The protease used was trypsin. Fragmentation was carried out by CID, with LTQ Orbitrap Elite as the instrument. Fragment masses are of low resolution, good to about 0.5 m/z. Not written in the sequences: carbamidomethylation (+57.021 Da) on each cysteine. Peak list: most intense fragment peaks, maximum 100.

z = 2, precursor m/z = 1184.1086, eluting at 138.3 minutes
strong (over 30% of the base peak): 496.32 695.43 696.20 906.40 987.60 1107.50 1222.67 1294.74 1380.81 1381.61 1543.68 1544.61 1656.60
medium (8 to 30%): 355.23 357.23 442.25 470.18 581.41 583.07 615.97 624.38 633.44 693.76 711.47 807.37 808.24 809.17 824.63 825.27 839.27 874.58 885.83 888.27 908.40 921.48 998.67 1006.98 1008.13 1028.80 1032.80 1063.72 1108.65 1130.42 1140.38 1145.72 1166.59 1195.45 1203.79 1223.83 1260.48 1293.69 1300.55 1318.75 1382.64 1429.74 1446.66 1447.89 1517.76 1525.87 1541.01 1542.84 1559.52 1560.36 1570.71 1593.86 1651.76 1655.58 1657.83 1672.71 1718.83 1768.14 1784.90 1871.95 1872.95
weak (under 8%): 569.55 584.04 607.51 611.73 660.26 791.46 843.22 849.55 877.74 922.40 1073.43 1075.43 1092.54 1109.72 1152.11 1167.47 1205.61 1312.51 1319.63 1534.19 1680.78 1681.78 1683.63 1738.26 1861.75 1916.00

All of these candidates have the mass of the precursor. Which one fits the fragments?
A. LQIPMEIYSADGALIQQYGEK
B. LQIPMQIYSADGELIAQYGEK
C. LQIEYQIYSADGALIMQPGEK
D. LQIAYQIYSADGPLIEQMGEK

The peptide is LQIPMQIYSADGELIAQYGEK (B). Series b and y, matched ions: 15 for A, 27 for B, 5 for C and 5 for D.

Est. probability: 0.99
Peak labels: 355.23 b3, 496.32 y4, 607.51 y5-NH3, 611.73 y11 2+, 624.38 y5, 695.43 y6, 711.47 b6, 791.46 y7-NH3, 807.37 b7-NH3, 808.24 y7, 809.17 y7 iso1, 824.63 b7, 921.48 y8, 922.40 y8 iso1, 987.60 b8, 1006.98 y18 2+, 1063.72 y19 2+, 1107.50 y10, 1108.65 y10 iso1, 1145.72 b10, 1205.61 y11-NH3, 1222.67 y11, 1223.83 y11 iso1, 1293.69 y12, 1300.55 b12-NH3, 1380.81 y13, 1429.74 b13-NH3, 1446.66 b13, 1525.87 y14-H2O, 1542.84 b14-NH3, 1543.68 y14, 1544.61 y14 iso1, 1656.60 y15, 1784.90 y16, 1871.95 b17, 1872.95 b17 iso1, 1916.00 y17